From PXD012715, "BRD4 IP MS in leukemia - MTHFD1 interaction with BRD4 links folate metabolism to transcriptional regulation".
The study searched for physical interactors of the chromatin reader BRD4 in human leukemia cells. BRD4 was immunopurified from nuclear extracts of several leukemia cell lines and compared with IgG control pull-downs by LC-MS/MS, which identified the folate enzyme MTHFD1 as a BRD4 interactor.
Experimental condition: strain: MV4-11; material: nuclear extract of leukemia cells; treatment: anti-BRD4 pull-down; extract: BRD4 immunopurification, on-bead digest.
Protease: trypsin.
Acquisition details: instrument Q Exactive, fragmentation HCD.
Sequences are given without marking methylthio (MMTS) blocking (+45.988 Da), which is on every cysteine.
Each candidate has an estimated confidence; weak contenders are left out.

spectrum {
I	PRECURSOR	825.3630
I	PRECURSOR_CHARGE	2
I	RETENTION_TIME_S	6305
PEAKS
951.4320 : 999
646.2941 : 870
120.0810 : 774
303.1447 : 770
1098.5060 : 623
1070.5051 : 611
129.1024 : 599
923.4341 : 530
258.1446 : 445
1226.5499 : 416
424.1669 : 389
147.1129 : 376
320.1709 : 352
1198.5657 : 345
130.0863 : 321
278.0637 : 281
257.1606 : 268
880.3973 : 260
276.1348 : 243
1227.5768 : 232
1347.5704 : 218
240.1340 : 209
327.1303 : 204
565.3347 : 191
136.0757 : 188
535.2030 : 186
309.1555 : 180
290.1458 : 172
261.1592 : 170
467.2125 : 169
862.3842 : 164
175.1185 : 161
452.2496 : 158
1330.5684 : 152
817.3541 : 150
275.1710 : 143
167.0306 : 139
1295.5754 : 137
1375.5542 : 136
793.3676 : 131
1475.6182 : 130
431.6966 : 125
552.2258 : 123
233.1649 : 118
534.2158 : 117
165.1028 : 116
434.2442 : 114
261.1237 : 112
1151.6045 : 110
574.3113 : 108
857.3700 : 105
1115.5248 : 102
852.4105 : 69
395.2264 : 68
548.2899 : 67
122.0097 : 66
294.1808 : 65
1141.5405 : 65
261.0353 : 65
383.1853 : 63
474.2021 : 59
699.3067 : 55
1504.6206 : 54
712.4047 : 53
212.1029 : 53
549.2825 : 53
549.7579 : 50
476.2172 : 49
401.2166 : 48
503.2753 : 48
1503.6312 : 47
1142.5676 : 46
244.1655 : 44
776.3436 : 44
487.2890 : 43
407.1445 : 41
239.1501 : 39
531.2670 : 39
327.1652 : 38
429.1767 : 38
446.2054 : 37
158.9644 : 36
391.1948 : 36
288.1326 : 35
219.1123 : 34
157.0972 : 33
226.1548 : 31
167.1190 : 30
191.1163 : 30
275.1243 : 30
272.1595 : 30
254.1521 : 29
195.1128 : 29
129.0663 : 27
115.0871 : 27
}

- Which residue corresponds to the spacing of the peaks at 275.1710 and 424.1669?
  Between the peaks lies a gap of 148.9959, matching cysteine (C) with methylthio (MMTS) blocking, for which the residue mass is 148.9969.

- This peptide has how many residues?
  Length: 13 residues.

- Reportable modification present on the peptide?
  No.

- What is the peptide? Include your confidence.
  YRPNDFSAFQCQK
Confidence: 0.99

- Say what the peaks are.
  b_8 951.4320, b_5 646.2941, immonium F 120.0810, b_2-NH3 303.1447, b_9 1098.5060, a_9 1070.5051, y_1-H2O 129.1024, a_8 923.4341, y_2-NH3 258.1446, b_10 1226.5499, y_3 424.1669, y_1 147.1129, b_2 320.1709, a_10 1198.5657, y_1-NH3 130.0863, QC internal 278.0637, y_2-H2O 257.1606, b_7 880.3973, FQ internal 276.1348, PND internal 327.1303, immonium Y 136.0757, y_4-NH3 535.2030, b_8-H2O(2+) 467.2125, b_7-H2O 862.3842, y_11 1330.5684, y_2 275.1710, b_11 1375.5542, b_6 793.3676, a_12 1475.6182, b_7-H2O(2+) 431.6966, y_4 552.2258, y_4-H2O 534.2158, y_7 857.3700, PNDF internal 474.2021, y_5 699.3067, PN internal 212.1029, b_9(2+) 549.7579, b_8(2+) 476.2172, a_4 503.2753, b_12 1503.6312, b_6-NH3 776.3436, y_3-NH3 407.1445, b_4 531.2670, AF internal 219.1123, AF-CO internal 191.1163

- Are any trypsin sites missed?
  There are none.

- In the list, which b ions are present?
  b2, b4, b5, b6, b7, b8, b9, b10, b11 and b12.